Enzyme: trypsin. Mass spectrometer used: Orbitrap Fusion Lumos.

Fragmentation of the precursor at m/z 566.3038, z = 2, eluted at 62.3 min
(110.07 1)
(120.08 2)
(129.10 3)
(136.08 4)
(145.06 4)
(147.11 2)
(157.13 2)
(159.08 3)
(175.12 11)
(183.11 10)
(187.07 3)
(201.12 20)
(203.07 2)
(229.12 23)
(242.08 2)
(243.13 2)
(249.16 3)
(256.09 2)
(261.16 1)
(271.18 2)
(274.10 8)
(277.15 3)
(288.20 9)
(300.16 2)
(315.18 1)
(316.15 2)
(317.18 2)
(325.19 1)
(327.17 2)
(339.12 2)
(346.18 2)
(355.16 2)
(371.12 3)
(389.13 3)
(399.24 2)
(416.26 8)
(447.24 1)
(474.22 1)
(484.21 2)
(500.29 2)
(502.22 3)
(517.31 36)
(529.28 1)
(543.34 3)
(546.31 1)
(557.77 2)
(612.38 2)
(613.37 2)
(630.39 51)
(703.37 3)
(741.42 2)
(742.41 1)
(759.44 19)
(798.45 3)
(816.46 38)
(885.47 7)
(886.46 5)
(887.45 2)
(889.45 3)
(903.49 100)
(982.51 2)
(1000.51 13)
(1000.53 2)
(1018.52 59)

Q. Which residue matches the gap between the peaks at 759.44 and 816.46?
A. The match is glycine (G): gap 57.02, residue mass 57.02.

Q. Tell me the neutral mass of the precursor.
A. In daltons, 1130.593, from (m/z − 1.00728) × 2.

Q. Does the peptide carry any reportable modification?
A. No modification to report.

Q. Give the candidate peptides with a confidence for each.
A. LDSGELTQLR (0.99)

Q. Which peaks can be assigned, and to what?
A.
SG internal: 145.06
GE-CO internal: 159.08
y1: 175.12
GE internal: 187.07
a2: 201.12
DS internal: 203.07
b2: 229.12
EL internal: 243.13
SGE-H2O internal: 256.09
y2-NH3: 271.18
SGE internal: 274.10
y2: 288.20
GEL internal: 300.16
b3: 316.15
b4-H2O: 355.16
DSGE internal: 389.13
y3-NH3: 399.24
y3: 416.26
a5: 474.22
b5-H2O: 484.21
y4-NH3: 500.29
b5: 502.22
y4: 517.31
y5-H2O: 612.38
y5-NH3: 613.37
y5: 630.39
y6-H2O: 741.42
y6-NH3: 742.41
y6: 759.44
y7-H2O: 798.45
y7: 816.46
y8-H2O: 885.47
y8-NH3: 886.46
y8: 903.49
y9-H2O: 1000.51
y9: 1018.52

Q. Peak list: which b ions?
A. b2, b3 and b5.